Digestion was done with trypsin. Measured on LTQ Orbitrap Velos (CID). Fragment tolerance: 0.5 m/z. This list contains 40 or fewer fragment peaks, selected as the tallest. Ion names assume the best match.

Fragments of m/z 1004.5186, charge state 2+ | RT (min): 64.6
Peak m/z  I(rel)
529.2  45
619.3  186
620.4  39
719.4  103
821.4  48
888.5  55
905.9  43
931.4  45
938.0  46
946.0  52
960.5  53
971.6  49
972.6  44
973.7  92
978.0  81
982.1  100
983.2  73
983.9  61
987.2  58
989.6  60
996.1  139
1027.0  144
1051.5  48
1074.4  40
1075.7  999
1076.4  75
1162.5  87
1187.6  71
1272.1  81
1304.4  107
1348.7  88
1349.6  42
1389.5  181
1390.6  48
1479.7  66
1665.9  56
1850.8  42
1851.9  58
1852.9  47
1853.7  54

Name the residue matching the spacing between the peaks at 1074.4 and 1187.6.
They sit 113.2 apart, and that matches leucine or isoleucine (L/I) (residue mass 113.1).

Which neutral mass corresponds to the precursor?
It comes to 2007.023 Da, via (m/z − 1.00728) × 2.

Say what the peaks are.
619.3 -> y3, 821.4 -> y5, 1162.5 -> y8, 1348.7 -> y9, 1479.7 -> y10, 1665.9 -> y12, 529.2 -> b3, 960.5 -> b6, 1074.4 -> b7, 1187.6 -> b8, 1389.5 -> b10, 620.4 -> y3+i, 1349.6 -> y9+i, 1390.6 -> b10+i

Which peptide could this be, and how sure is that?
[TMT6plex]-LGEMWNNLSDNEK[TMT6plex]
How sure: 99%

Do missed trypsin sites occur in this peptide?
No site was missed.